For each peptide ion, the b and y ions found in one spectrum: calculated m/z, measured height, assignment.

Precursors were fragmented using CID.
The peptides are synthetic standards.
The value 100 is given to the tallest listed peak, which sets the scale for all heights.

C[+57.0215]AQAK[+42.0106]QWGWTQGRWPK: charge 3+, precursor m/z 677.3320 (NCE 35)
232.075	4	b2
244.166	1	y2
301.142	1	b5(2+)
360.134	7	b3
430.245	2	y3
431.171	4	b4
436.741	3	y7(2+)
529.780	3	y8(2+)
558.291	11	y9(2+)
586.346	2	y4
601.276	39	b5
630.285	1	b10(2+)
643.367	3	y5
651.331	17	y10(2+)
715.360	53	y11(2+)
722.825	1	b12(2+)
729.335	1	b6
771.426	2	y6
800.413	32	y12(2+)
835.931	70	y13(2+)
872.474	3	y7
899.960	100	y14(2+)
915.414	1	b7
935.479	8	y15(2+)
942.442	2	b15(2+)
1429.712	1	y11

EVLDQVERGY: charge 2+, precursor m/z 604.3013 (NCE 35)
182.081	6	y1
229.118	20	b2
239.103	22	y2
342.202	6	b3
376.190	3	y6(2+)
395.204	63	y3
433.704	5	y7(2+)
457.229	8	b4
485.254	15	b8(2+)
490.246	52	y8(2+)
513.764	23	b9(2+)
524.246	100	y4
539.780	4	y9(2+)
585.288	10	b5
623.315	62	y5
684.356	15	b6
751.373	34	y6
813.399	13	b7
866.400	61	y7
969.500	22	b8
979.484	40	y8
1026.521	13	b9

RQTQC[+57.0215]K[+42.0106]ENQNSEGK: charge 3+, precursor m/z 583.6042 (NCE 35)
167.092	2	y3(2+)
204.134	40	y2
257.640	7	b4(2+)
267.630	3	y5(2+)
285.167	18	b2
333.177	15	y3
386.215	20	b3
388.680	36	y7(2+)
420.209	35	y4
422.708	80	b6(2+)
453.202	17	y8(2+)
487.230	57	b7(2+)
514.273	45	b4
534.252	53	y5
538.254	21	y9(2+)
544.251	57	b8(2+)
608.280	64	b9(2+)
618.270	64	y10(2+)
662.310	23	y6
665.302	42	b10(2+)
674.304	20	b5
682.299	12	y11(2+)
708.818	22	b11(2+)
732.823	6	y12(2+)
773.339	100	b12(2+)
776.353	90	y7
801.850	13	b13(2+)
844.409	22	b6
905.396	55	y8
973.452	11	b7
1075.501	9	y9
1087.495	4	b8
1215.553	2	b9
1235.532	3	y10

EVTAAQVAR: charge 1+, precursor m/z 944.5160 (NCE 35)
330.166	2	b3
345.224	4	y3
401.203	4	b4
472.240	12	b5
473.283	6	y4
544.320	9	y5
600.299	16	b6
615.357	16	y6
699.367	22	b7
716.405	8	y7
770.404	6	b8
815.473	100	y8

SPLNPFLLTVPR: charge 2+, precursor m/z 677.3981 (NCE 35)
272.172	10	y2
298.176	6	b3
371.240	7	y3
412.219	21	b4
472.288	25	y4
528.814	4	y9(2+)
585.372	22	y5
633.882	6	y11(2+)
656.340	3	b6
698.456	7	y6
769.424	5	b7
845.524	6	y7
882.508	5	b8
942.577	100	y8
983.556	3	b9
1056.620	21	y9
1082.625	3	b10
1169.704	6	y10

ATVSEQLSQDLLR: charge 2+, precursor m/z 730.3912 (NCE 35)
272.160	1	b3
288.203	23	y2
359.193	5	b4
366.206	1	y6(2+)
401.287	30	y3
486.777	3	y8(2+)
488.235	8	b5
516.314	68	y4
551.299	2	y9(2+)
594.815	13	y10(2+)
616.294	19	b6
644.373	100	y5
694.873	12	y12(2+)
816.410	12	b8
844.489	72	y7
944.468	23	b9
972.547	61	y8
1059.495	12	b10
1101.590	24	y9
1172.579	19	b11
1188.622	45	y10
1285.663	23	b12
1287.690	4	y11

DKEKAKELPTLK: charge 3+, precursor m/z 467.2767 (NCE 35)
147.113	12	y1
229.652	12	y4(2+)
244.129	12	b2
260.197	9	y2
286.194	3	y5(2+)
350.716	28	y6(2+)
361.245	6	y3
373.172	12	b3
414.763	16	y7(2+)
415.224	22	b7(2+)
450.282	37	y8(2+)
458.297	100	y4
471.766	9	b8(2+)
501.267	9	b4
514.329	47	y9(2+)
520.293	6	b9(2+)
570.817	53	b10(2+)
571.381	50	y5
572.304	19	b5
578.850	78	y10(2+)
627.359	66	b11(2+)
642.898	6	y11(2+)
700.424	44	y6
828.519	3	y7
829.441	3	b7
899.556	6	y8
942.525	6	b8

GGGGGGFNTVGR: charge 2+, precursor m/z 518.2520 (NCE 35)
175.119	16	y1
229.093	24	b4
232.140	68	y2
286.115	16	b5
331.209	44	y3
343.136	12	b6
375.698	8	y7(2+)
404.209	16	y8(2+)
432.257	76	y4
461.230	72	y10(2+)
490.204	48	b7
546.299	100	y5
604.247	12	b8
693.368	52	y6
705.295	12	b9
750.389	52	y7
804.363	20	b10
807.411	40	y8
861.385	8	b11
864.432	8	y9

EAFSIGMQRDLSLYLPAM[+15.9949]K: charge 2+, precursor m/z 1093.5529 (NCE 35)
462.238	38	y4
575.322	10	y5
738.385	10	y6
806.395	5	b14(2+)
851.470	5	y7
938.502	5	y8
993.513	14	y17(2+)
1020.493	10	b9
1051.586	19	y9
1135.520	14	b10
1248.604	10	b11
1335.636	10	b12
1448.720	14	b13
1611.784	29	b14
1724.868	100	b15

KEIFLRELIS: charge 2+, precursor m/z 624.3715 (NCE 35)
219.134	1	y2
258.145	3	b2
371.229	4	b3
458.766	3	b7(2+)
515.308	32	b8(2+)
518.297	2	b4
571.850	100	b9(2+)
617.362	3	y5
631.381	2	b5
730.446	7	y6
787.482	2	b6
877.514	13	y7
916.525	3	b7
990.598	17	y8
1029.609	9	b8
1119.641	18	y9